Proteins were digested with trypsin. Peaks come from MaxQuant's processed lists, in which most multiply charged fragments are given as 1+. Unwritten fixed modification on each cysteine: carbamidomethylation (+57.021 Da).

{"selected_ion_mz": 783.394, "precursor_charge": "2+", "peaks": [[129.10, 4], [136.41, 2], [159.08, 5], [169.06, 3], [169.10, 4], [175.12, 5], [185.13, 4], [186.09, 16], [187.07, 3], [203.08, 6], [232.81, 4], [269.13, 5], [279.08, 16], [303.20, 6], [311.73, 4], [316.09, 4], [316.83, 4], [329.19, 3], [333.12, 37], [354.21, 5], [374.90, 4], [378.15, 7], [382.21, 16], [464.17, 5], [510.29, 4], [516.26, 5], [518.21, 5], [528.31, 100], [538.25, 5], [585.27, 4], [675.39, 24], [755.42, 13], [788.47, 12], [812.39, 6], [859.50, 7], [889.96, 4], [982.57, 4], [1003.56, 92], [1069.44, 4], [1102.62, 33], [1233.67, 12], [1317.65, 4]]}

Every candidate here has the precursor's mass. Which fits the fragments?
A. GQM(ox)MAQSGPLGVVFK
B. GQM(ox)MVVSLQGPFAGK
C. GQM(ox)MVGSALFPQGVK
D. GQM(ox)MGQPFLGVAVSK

C. Matched b and y fragment ions: 5 for A, 6 for B, 11 for C and 5 for D.

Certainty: very high, 99%
Annotation:
mz,ion
129.10,y1-H2O+
159.08,internal SA
169.06,b2-NH3+
185.13,internal AL
186.09,b2+
269.13,b3-CH4SO+
279.08,internal M(ox)M
303.20,y3+
316.09,b3-NH3+
333.12,b3+
378.15,internal M(ox)MV
382.21,internal PQGV
464.17,b4+
528.31,y5+
675.39,y6+
788.47,y7+
859.50,y8+
1003.56,y10+
1102.62,y11+
1233.67,y12+